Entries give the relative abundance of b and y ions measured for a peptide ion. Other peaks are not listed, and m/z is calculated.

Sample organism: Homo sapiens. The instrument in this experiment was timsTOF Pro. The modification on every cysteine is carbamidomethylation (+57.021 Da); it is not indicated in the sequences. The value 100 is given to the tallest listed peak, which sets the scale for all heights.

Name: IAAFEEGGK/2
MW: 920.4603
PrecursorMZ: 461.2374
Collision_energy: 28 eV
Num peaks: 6
261.156 45 y3
390.198 30 y4
519.241 33 y5
666.309 51 y6
737.346 64 y7
808.384 100 y8

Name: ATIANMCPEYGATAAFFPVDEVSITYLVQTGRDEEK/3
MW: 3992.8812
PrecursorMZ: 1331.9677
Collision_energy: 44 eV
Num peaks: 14
357.213 77 b4
471.256 67 b5
602.297 52 b6
762.327 37 b7
933.976 96 y16++
962.454 10 y8
1089.550 51 y19++
1151.486 34 b10
1236.618 58 y21++
1279.545 66 b12
1422.208 44 y26++
1438.717 77 y12
1568.261 100 y28++
1616.788 47 y29++

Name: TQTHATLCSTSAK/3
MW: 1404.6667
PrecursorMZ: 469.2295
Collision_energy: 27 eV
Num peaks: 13
406.230 33 y4
468.220 27 b4
493.262 33 y5
538.264 31 y10++
539.257 31 b5
588.788 60 y11++
630.288 21 b12++
640.305 18 b6
652.817 40 y12++
653.292 100 y6
766.376 24 y7
867.424 7 y8
938.461 20 y9

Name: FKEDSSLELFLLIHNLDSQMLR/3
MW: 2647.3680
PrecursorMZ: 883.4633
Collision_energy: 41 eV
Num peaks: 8
405.213 8 b3
557.277 100 y9++
694.304 71 b6
807.388 30 b7
976.488 49 y8
1021.559 74 y17++
1113.547 38 y9
1226.631 65 y10

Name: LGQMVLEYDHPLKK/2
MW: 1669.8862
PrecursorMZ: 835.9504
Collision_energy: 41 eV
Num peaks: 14
299.171 82 b3
388.292 66 y3
430.212 100 b4
485.345 83 y4
529.280 85 b5
622.404 37 y5
642.364 48 b6
737.430 47 y6
900.494 44 y7
1029.536 80 y8
1049.497 46 b9
1142.620 42 y9
1241.689 35 y10
1396.693 61 b12

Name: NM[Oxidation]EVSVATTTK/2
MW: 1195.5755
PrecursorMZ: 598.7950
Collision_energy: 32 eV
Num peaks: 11
262.086 43 b2
450.256 64 y4
490.197 43 b4
521.293 63 y5
620.361 38 y6
676.297 56 b6
707.393 100 y7
747.334 39 b7
806.462 75 y8
848.382 25 b8
935.504 41 y9